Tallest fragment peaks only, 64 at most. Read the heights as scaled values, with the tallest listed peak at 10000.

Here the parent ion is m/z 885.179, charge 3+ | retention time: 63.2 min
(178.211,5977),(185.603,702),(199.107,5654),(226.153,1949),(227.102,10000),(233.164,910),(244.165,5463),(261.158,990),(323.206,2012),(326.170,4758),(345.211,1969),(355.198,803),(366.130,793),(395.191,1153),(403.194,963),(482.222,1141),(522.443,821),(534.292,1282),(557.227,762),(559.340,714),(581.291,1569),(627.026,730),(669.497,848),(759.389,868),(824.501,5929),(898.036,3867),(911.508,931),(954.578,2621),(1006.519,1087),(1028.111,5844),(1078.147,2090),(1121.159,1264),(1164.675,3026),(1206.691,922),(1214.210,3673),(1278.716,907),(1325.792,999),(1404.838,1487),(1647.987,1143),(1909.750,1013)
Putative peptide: PEVSSVFIFPPKPKDVLTITLTPK
Conf.: very strong, 99%
Backbone bonds with an ion: 11 of 23 | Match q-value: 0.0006 | Peptide ends: one end was not made by the enzyme
Peak labels:
* 227.10 = b2
* 824.50 = y15^2
* 1028.11 = y18^2
* 199.11 = a2
* 244.17 = y2
* 326.17 = b3
* 898.04 = y16^2
* 1214.21 = y22^2
* 1164.68 = y21^2
* 954.58 = y17^2
* 323.21 = int. PPK
* 345.21 = y3
* 226.15 = y2-18
* 581.29 = b6-18
* 1121.16 = y20^2
* 395.19 = b4-18
* 1647.99 = y15
* 482.22 = b5-18
* 1006.52 = b9
* 1325.79 = y12
* 261.16 = int. FI
* 233.16 = int. FI-28
* 559.34 = y5

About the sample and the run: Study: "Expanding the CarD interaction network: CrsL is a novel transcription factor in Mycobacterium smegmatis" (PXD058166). Derived from Mycolicibacterium smegmatis. Sample details: material: cells; genotype: ApeB-FLAG; treatment: anhydrotetracycline induction; dose: 10 ng/mL anhydrotetracycline; time: stationary phase (24 h); medium: Middlebrook 7H9 with 0.2% glycerol and 0.05% Tween 80; extract: anti-FLAG immunoprecipitation eluate. Digestion was done with trypsin. MS instrument: Orbitrap Fusion Lumos | fragmentation: HCD.